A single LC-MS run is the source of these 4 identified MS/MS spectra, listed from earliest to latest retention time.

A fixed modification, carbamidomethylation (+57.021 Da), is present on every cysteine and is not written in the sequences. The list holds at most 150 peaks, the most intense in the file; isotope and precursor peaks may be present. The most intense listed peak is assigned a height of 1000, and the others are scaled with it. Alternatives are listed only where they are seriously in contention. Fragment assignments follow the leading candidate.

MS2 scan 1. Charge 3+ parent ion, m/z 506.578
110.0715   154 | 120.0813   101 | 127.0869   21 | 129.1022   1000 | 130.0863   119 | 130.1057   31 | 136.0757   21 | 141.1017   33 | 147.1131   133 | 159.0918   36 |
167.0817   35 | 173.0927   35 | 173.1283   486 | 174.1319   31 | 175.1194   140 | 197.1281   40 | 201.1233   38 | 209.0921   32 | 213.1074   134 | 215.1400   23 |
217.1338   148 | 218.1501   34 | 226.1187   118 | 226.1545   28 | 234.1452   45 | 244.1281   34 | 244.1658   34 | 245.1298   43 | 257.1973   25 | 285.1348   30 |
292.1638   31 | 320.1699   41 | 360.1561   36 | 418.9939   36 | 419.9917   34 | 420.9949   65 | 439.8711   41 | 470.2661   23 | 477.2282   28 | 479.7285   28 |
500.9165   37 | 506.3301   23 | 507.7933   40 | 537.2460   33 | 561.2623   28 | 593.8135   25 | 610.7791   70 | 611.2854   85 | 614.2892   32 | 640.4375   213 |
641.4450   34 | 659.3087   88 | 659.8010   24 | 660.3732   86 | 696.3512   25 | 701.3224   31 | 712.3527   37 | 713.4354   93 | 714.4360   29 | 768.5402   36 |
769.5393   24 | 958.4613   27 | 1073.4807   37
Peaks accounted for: 147.1131 [y1]; 234.1452 [y2]; 477.2282 [y4]; 614.2892 [y5]; 701.3224 [y6]; 958.4613 [y8]; 479.7285 [y8++]; 1073.4807 [y9]; 537.2460 [y9++]; 610.7791 [y10++]; 659.3087 [y11++]; 439.8711 [y11+++]; 201.1233 [b2]; 129.1022 [y1-H2O]; 130.0863 [y1-NH3]; 173.0927 [y3-NH3++]; 173.1283 [a2]; 360.1561 [internal-PFD]; 110.0715 [immonium H]; 120.0813 [immonium F]; 130.1057 [y1-H2O iso1]; 174.1319 [a2 iso1]; 611.2854 [y10++ iso1]
Top candidate: TVPFDEKSHDQSK
Confidence: firm, 99%
Neutral mass: 1516.712 Da

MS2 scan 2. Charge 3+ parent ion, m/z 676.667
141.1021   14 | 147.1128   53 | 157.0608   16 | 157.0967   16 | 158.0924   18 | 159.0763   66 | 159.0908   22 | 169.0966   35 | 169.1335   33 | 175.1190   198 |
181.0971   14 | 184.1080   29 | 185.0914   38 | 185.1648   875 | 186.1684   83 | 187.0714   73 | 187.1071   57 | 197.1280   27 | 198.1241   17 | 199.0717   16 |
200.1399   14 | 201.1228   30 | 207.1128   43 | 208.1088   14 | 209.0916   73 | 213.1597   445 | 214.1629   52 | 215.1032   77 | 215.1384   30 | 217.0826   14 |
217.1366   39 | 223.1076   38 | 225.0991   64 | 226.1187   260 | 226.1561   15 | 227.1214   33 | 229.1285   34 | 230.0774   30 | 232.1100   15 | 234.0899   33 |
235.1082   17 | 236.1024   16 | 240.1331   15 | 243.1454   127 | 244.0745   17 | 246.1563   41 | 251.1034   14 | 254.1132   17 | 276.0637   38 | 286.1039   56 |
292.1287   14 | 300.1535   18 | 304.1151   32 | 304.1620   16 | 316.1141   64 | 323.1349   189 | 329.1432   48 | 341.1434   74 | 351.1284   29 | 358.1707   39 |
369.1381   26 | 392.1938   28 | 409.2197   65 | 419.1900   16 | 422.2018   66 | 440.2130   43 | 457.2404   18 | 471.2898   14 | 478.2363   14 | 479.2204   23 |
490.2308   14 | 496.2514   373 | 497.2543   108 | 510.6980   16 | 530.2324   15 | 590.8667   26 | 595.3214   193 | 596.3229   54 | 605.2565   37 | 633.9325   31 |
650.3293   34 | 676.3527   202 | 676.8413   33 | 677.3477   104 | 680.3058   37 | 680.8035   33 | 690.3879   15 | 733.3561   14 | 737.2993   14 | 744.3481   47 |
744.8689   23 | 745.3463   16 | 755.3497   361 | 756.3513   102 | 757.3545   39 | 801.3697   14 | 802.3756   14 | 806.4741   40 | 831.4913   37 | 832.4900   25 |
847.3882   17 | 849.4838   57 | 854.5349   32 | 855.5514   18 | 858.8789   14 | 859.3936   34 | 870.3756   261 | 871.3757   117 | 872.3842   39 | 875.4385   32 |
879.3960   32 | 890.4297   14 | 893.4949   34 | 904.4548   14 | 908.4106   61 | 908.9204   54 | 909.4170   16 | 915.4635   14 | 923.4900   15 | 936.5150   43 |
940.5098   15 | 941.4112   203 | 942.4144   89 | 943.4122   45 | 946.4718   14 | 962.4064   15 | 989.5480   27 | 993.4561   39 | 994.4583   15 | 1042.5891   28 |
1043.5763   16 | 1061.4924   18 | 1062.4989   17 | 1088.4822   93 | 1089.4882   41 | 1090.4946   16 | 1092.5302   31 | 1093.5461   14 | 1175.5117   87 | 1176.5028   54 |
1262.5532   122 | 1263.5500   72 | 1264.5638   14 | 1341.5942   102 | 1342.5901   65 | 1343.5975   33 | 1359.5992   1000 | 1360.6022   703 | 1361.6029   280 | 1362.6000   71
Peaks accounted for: 175.1190 [y1]; 246.1563 [y2]; 409.2197 [y3]; 496.2514 [y4]; 595.3214 [y5]; 755.3497 [y6]; 870.3756 [y7]; 941.4112 [y8]; 1088.4822 [y9]; 1175.5117 [y10]; 1262.5532 [y11]; 1359.5992 [y12]; 680.3058 [y12++]; 744.3481 [y13++]; 801.3697 [y14++]; 858.8789 [y15++]; 213.1597 [b2]; 940.5098 [b9]; 158.0924 [y1-NH3]; 229.1285 [y2-NH3]; 392.1938 [y3-NH3]; 478.2363 [y4-H2O]; 479.2204 [y4-NH3]; 1341.5942 [y12-H2O]; 923.4900 [b9-NH3]; 185.1648 [a2]; 157.0967 [internal-PS-CO]; 159.0763 [internal-AD-CO]; 169.0966 [internal-VS-H2O]; 185.0914 [internal-PS]; 187.0714 [internal-AD]; 187.1071 [internal-VS]; 207.1128 [internal-SF-CO]; 215.1032 [internal-VD]; 223.1076 [internal-SY-CO]; 226.1561 [internal-KP]; 230.0774 [internal-DN]; 235.1082 [internal-SF]; 243.1454 [internal-NK]; 251.1034 [internal-SY]; 276.0637 [internal-DC]; 329.1432 [internal-VDN]; 358.1707 [internal-DNK]; 419.1900 [internal-PSSF]; 457.2404 [internal-VDNK]; 490.2308 [internal-PSSFA]; 605.2565 [internal-PSSFAD]; 186.1684 [a2 iso1]; 214.1629 [b2 iso1]; 497.2543 [y4 iso1]; 596.3229 [y5 iso1]; 680.8035 [y12++ iso1]; 756.3513 [y6 iso1]; 757.3545 [y6 iso2]; 871.3757 [y7 iso1]; 872.3842 [y7 iso2]; 942.4144 [y8 iso1]; 943.4122 [y8 iso2]; 1089.4882 [y9 iso1]; 1090.4946 [y9 iso2]; 1263.5500 [y11 iso1]; 1264.5638 [y11 iso2]; 1342.5901 [y12-H2O iso1]; 1343.5975 [y12-H2O iso2]; 1360.6022 [y12 iso1]; 1361.6029 [y12 iso2]; 1362.6000 [y12 iso3]
Top candidate: VLVDNKPSSFADCVSYAR
Confidence: firm, 99%
Protein's organism: Dreissena polymorpha
Neutral mass: 2026.979 Da

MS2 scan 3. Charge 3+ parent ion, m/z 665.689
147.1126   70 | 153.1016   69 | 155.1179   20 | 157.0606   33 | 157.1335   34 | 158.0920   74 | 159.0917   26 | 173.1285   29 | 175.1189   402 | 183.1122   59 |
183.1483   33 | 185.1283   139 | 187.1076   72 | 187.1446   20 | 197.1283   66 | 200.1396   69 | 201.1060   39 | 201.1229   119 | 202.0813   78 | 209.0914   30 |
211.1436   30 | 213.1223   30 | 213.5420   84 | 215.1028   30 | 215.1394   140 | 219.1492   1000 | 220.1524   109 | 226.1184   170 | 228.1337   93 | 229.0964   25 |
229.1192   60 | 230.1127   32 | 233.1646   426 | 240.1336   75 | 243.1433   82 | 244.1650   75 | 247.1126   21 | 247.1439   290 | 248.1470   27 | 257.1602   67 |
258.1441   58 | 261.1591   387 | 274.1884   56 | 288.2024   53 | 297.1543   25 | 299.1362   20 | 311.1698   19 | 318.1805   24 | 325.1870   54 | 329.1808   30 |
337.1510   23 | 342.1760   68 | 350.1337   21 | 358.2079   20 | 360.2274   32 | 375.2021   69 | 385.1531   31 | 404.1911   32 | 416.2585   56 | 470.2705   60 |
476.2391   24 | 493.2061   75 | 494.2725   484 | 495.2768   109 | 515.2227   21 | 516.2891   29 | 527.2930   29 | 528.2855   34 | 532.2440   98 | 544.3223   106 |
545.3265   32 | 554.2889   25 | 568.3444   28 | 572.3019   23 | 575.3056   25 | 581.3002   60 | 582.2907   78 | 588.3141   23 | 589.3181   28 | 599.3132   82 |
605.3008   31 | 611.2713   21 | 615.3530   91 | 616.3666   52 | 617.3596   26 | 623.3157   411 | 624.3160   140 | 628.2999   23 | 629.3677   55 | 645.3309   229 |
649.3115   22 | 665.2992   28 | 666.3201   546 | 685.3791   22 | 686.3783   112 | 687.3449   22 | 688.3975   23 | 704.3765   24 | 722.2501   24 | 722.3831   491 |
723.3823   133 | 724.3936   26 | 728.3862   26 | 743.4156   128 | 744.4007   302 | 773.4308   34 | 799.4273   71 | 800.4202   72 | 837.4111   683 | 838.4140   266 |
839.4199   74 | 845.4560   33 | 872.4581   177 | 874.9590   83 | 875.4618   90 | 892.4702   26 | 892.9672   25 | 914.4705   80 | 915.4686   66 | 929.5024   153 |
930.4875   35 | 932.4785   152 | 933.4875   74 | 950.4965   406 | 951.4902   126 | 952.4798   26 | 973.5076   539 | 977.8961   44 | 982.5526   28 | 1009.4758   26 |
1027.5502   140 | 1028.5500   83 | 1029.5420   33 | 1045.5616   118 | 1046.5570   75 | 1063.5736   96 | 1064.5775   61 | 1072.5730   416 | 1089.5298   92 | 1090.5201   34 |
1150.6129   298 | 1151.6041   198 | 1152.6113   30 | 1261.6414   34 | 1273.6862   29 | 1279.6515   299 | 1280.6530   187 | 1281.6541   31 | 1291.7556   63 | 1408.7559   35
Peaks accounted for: 175.1189 [y1]; 274.1884 [y2]; 494.2725 [y4]; 623.3157 [y5]; 722.3831 [y6]; 837.4111 [y7]; 950.4965 [y8]; 1063.5736 [y9]; 1150.6129 [y10]; 1279.6515 [y11]; 704.3765 [y12++]; 874.9590 [y16++]; 247.1439 [b2]; 318.1805 [b3]; 375.2021 [b4]; 588.3141 [b6]; 845.4560 [b8]; 932.4785 [b9]; 1045.5616 [b10]; 1273.6862 [b12]; 158.0920 [y1-NH3]; 257.1602 [y2-NH3]; 605.3008 [y5-H2O]; 1261.6414 [y11-H2O]; 914.4705 [b9-H2O]; 1027.5502 [b10-H2O]; 219.1492 [a2]; 173.1285 [internal-SI-CO]; 183.1122 [internal-SI-H2O]; 187.1076 [internal-DV-CO]; 201.1229 [internal-SI]; 215.1028 [internal-DV]; 228.1337 [internal-VAG]; 229.1192 [internal-ID]; 240.1336 [internal-KE-H2O]; 243.1433 [internal-NK]; 258.1441 [internal-KE]; 342.1760 [internal-AGVN]; 350.1337 [internal-EGY]; 220.1524 [a2 iso1]; 248.1470 [b2 iso1]; 495.2768 [y4 iso1]; 624.3160 [y5 iso1]; 723.3823 [y6 iso1]; 838.4140 [y7 iso1]; 839.4199 [y7 iso2]; 875.4618 [y16++ iso1]; 915.4686 [b9-H2O iso1]; 933.4875 [b9 iso1]; 1028.5500 [b10-H2O iso1]; 1046.5570 [b10 iso1]; 1064.5775 [y9 iso1]; 1280.6530 [y11 iso1]; 1281.6541 [y11 iso2]
Top candidate: FVAGVNKESIIDVEGYVR
Confidence: firm, 99%
Protein's organism: Dreissena polymorpha
Neutral mass: 1994.045 Da

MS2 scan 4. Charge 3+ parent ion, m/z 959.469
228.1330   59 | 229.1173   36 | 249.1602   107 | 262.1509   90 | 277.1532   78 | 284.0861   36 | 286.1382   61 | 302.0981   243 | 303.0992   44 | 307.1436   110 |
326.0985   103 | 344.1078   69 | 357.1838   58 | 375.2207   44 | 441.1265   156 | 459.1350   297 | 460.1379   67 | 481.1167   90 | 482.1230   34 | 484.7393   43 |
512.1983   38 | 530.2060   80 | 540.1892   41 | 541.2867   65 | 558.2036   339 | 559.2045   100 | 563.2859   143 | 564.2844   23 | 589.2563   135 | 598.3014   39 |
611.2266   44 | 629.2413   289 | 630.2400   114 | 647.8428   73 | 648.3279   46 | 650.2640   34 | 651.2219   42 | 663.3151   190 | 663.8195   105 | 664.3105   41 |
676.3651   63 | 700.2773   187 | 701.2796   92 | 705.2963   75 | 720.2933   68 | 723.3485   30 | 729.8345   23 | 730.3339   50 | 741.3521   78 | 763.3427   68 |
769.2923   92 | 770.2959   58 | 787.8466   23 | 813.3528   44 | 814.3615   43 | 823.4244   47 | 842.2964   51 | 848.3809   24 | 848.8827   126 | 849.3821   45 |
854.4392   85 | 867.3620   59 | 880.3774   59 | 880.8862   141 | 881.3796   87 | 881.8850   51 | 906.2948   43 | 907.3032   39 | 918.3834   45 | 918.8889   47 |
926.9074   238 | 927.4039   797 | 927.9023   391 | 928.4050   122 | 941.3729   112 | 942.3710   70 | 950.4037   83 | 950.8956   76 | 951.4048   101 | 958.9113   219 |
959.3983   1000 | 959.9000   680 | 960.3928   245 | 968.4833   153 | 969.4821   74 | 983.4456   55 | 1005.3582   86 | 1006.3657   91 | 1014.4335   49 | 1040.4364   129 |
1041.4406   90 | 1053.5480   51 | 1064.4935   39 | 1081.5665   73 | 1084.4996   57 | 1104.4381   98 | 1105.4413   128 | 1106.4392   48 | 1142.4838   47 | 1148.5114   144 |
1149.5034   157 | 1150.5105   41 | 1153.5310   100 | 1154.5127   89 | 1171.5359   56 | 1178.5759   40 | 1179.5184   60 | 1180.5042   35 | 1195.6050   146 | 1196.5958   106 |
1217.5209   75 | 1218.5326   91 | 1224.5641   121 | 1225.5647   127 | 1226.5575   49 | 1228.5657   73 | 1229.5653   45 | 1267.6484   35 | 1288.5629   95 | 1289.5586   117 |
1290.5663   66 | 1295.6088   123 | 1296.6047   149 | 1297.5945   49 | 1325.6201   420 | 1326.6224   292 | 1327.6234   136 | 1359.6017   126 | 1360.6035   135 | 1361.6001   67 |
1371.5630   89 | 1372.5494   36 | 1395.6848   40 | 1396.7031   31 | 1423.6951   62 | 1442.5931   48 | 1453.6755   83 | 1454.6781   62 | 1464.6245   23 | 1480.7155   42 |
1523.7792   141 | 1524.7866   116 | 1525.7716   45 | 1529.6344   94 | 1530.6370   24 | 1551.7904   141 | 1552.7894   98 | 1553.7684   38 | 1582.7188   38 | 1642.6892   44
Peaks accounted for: 375.2207 [y3]; 563.2859 [y5]; 676.3651 [y6]; 823.4244 [y7]; 1084.4996 [y9]; 1171.5359 [y10]; 1228.5657 [y11]; 1325.6201 [y12]; 663.3151 [y12++]; 1453.6755 [y14]; 1582.7188 [y15]; 357.1838 [b3]; 741.3521 [b7]; 854.4392 [b8]; 968.4833 [b9]; 484.7393 [b9++]; 1081.5665 [b10]; 541.2867 [b10++]; 1195.6050 [b11]; 598.3014 [b11++]; 647.8428 [b12++]; 1423.6951 [b13]; 1480.7155 [b14]; 1551.7904 [b15]; 1153.5310 [y10-H2O]; 1154.5127 [y10-NH3]; 723.3485 [b7-H2O]; 1178.5759 [b11-NH3]; 1523.7792 [a15]; 286.1382 [internal-VEG]; 564.2844 [y5 iso1]; 663.8195 [y12++ iso1]; 969.4821 [b9 iso1]; 1229.5653 [y11 iso1]; 1326.6224 [y12 iso1]; 1327.6234 [y12 iso2]; 1454.6781 [y14 iso1]; 1524.7866 [a15 iso1]; 1552.7894 [b15 iso1]
Top candidate: EARPGTELNLNVEGAPGSTCFIGMLDK
Confidence: firm, 99%
Neutral mass: 2875.385 Da

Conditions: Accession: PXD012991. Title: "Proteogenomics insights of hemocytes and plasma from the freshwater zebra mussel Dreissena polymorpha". Taxonomy: Dreissena polymorpha. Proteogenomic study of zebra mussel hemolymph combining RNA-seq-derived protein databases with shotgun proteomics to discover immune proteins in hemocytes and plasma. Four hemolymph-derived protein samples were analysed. Proteolytic enzyme: trypsin. Data were collected on Q Exactive.